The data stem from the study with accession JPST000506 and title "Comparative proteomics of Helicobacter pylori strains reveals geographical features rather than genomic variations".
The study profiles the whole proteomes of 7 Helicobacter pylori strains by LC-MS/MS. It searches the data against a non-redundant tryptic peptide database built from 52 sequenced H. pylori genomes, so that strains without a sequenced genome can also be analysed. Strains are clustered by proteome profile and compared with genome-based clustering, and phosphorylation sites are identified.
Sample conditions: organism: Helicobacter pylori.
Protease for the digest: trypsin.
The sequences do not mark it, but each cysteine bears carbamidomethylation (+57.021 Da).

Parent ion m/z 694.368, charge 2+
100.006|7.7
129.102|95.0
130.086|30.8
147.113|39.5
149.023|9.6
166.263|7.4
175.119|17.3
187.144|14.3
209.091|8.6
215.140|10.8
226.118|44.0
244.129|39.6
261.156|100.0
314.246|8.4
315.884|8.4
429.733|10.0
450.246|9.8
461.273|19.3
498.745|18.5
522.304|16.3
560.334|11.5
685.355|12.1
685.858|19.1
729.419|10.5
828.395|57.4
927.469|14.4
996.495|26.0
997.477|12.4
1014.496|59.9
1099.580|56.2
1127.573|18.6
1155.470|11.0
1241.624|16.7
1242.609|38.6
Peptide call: ITNNRNDVSINK
Probability: 99%
Competing matches: nothing close
PTMs: none; Molecular formula: C56H98N20O21; Intensity explained: 76%; Bond coverage: 6 of 11; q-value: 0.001; Neutral mass: 1386.721 Da; Residues whose order the peaks leave open: I1-T2, N3-D7
Assigned peaks: 129.102 -> y1-18, 130.086 -> y1-17, 147.113 -> y1, 187.144 -> a2, 215.140 -> b2, 244.129 -> y2-17, 261.156 -> y2, 461.273 -> y4, 498.745 -> b9-18^2+, 560.334 -> y5, 685.355 -> parent-18^2+, 685.858 -> parent-17^2+, 828.395 -> b7, 927.469 -> b8, 996.495 -> b9-18, 997.477 -> b9-17, 1014.496 -> b9, 1099.580 -> a10, 1127.573 -> b10, 1241.624 -> b11